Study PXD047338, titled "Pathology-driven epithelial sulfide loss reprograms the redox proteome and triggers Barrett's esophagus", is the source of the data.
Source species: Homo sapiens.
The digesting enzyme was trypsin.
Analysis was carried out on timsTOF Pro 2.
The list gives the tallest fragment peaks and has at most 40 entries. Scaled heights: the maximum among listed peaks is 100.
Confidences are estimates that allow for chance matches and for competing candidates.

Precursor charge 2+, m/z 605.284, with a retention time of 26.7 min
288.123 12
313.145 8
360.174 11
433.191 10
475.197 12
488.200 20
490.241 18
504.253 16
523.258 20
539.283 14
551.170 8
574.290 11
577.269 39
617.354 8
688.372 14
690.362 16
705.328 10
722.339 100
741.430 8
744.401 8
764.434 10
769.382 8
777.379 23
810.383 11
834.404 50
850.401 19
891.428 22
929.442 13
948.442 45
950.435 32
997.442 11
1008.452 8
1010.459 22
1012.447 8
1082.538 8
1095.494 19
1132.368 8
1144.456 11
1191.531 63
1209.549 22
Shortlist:
1) GGFGGGSLSGGGGSR 99%
Modified residues: none
Chemical formula: C48H76N18O19
Calculated monoisotopic mass: 1208.5534 Da
Bonds covered: 7 of 14
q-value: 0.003
From protein: Keratin, type I cytoskeletal 15 (KRT15, P19012)
Taxon: Homo sapiens
Order not fixed by the main ion series: G1-F3, G10-R15
Assignments:
m/z 490.241: y6
m/z 577.269: y7
m/z 690.362: y8
m/z 777.379: y9
m/z 834.404: y10
m/z 891.428: y11
m/z 948.442: y12
m/z 433.191: b6